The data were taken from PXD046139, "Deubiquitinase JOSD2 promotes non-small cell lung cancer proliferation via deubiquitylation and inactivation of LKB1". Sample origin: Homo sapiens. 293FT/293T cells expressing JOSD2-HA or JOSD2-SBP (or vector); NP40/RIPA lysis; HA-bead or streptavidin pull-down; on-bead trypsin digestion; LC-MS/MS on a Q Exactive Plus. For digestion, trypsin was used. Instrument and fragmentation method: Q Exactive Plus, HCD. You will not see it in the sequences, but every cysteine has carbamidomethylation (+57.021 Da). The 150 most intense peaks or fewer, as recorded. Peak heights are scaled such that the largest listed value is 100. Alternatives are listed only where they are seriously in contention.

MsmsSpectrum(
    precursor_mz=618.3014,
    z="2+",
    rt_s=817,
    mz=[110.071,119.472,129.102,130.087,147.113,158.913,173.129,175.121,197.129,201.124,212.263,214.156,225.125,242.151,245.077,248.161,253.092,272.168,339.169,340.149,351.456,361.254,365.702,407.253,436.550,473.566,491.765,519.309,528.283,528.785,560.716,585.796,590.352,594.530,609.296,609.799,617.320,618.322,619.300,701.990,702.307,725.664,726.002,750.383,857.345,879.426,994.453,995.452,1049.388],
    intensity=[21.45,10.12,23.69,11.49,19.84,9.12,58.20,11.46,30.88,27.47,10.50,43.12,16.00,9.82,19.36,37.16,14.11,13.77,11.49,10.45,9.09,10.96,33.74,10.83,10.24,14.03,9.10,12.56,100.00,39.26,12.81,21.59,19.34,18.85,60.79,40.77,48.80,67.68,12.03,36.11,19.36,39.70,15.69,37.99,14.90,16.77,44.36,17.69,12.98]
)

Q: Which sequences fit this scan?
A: QLDECASAITK (prob. 99%)

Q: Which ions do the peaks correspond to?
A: y1 147.113, y2 248.161, y6 590.352, y7 750.383, y8 879.426, y9 994.453, b2 242.151, y1-H2O 129.102, y1-NH3 130.087, b2-NH3 225.125, b3-H2O 339.169, b3-NH3 340.149, b8-H2O 857.345, a2 214.156, parent-H2O++ 609.296, parent-H2O++ M+1 609.799, y9 M+1 995.452

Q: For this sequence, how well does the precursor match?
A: The calculated value is m/z 618.3005, and the resulting error is +1.5 ppm.

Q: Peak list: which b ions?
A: b2.

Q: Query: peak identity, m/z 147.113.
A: The ion observed at m/z 147.113 is y1. It represents the last residue (K), charge 1+.

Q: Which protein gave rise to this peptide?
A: Structural maintenance of chromosomes protein 4 (SMC4, Q9NTJ3), residues 912 to 922.